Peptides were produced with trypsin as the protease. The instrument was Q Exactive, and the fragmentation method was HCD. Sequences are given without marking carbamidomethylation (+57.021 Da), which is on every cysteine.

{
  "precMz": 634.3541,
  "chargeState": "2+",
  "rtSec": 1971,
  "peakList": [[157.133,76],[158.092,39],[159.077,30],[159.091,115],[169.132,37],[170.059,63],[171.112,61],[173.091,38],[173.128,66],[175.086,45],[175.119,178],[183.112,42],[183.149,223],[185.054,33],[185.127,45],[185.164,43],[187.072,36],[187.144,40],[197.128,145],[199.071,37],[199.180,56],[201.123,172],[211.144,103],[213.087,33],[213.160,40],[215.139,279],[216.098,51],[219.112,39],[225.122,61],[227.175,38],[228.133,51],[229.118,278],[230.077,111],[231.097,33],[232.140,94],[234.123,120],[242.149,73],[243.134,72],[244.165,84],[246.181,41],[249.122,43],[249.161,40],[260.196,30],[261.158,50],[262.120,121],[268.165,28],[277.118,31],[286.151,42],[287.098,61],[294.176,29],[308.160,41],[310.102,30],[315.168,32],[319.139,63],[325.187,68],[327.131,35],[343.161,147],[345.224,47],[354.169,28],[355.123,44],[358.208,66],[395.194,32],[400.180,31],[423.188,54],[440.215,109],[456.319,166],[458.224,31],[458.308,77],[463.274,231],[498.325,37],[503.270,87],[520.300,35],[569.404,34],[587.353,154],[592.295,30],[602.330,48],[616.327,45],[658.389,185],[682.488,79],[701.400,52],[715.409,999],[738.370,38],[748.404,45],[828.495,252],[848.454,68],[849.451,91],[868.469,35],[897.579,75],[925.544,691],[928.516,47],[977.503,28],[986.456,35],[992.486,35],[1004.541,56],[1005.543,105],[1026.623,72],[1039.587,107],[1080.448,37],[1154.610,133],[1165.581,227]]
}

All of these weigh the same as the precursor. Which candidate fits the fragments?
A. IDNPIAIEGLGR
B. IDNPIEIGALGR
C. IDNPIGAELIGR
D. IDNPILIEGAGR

Option C: IDNPIGAELIGR.

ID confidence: confident, 99%
Interpreted peaks: y1 175.12, y2 232.14, y3 345.22, y4 458.31, y5 587.35, y6 658.39, y7 715.41, y7^2 358.21, y8 828.50, y9 925.54, y9^2 463.27, y10 1039.59, y10^2 520.30, y11 1154.61, b2 229.12, b3 343.16, b4 440.22, y1-17 158.09, b4-17 423.19, a2 201.12, a3 315.17, int IG 171.11, int PI-28 183.15, int LI-28 199.18, int PI 211.14, int EL-28 215.14, int EL-18 225.12, int LI 227.18, int DN 230.08, int IGA 242.15, int EL 243.13, int PIG 268.17, int NPI 325.19, int DNP 327.13